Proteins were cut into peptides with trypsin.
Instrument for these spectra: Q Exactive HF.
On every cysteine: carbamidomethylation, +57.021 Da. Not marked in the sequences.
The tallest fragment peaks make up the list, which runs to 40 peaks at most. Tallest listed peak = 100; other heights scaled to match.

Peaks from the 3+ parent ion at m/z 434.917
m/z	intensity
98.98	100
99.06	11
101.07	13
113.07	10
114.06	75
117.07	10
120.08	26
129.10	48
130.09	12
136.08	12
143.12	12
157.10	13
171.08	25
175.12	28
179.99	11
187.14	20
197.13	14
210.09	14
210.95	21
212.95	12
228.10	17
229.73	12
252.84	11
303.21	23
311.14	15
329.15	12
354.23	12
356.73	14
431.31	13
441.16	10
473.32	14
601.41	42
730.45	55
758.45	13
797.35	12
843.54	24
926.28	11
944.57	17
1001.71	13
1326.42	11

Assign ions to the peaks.
303.21 = y2, 431.31 = y3, 601.41 = y5, 730.45 = y6, 843.54 = y7, 114.06 = b1, 171.08 = b2, 129.10 = y1-H2O, 130.09 = y1-NH3, 356.73 = y6-H2O++

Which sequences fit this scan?
(ac)-AGSTTIEAVKRK
Probability correct: 0.99
Other contenders: n/a

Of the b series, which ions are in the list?
b1 and b2.

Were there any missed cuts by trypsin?
2 altogether: after K10 and R11.